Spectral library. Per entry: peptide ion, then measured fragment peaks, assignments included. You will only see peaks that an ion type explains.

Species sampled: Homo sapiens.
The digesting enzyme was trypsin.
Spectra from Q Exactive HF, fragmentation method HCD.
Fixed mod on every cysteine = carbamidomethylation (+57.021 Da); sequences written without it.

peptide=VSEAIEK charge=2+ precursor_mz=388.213
129.103,552 = y1-H2O
130.087,203 = y1-NH3
147.113,235 = y1
159.113,289 = a2
187.108,171 = b2
258.146,316 = y2-H2O
276.155,355 = y2
288.119,479 = internal SEA
314.170,101 = internal EAI
401.204,107 = internal SEAI
460.275,280 = y4
589.322,378 = y5
676.355,1000 = y6
Reliability: 0.98